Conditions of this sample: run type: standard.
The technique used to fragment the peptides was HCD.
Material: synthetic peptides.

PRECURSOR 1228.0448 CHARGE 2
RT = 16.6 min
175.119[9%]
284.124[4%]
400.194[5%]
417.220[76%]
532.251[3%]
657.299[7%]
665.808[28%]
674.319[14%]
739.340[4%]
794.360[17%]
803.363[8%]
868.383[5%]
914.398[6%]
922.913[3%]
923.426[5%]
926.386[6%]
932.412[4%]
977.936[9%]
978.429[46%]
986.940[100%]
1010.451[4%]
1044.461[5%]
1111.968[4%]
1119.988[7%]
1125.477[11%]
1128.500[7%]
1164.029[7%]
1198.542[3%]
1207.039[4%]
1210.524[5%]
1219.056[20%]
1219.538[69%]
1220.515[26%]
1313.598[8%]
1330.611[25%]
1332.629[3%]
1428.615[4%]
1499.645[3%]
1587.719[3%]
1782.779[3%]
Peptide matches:
1) AGAPADQGAEAADNQREEAADNQR (near certain, 99%)
Mods: none
Formula: C95H151N35O42
Theoretical neutral mass: 2454.0756 Da
Precursor error: -0.2 ppm
Explained intensity: 86%
Measured neutral mass: 2454.075 Da
Identified fragments: y18 2+ at 986.940; y3 at 417.220; p-NH3 2+ at 1219.538; y18-NH3 2+ at 978.429; y11 at 1330.611; p-H2O 2+ at 1219.056; y14 2+ at 794.360; y6 at 674.319; b13 at 1125.477; y18-H2O 2+ at 977.936; y1 at 175.119; y7 at 803.363; y11-NH3 at 1313.598; y22 2+ at 1164.029; y6-NH3 at 657.299; y21 2+ at 1128.500; y21-NH3 2+ at 1119.988; y8-H2O at 914.398; b10 at 868.383; y3-NH3 at 400.194; y19 2+ at 1044.461; y8 at 932.412; PAD internal at 284.124; y12-NH3 at 1428.615; b12 at 1010.451; b9 at 739.340; y17 2+ at 922.913; y14 at 1587.719; y13-NH3 at 1499.645; y4 at 532.251; y10-H2O at 1198.542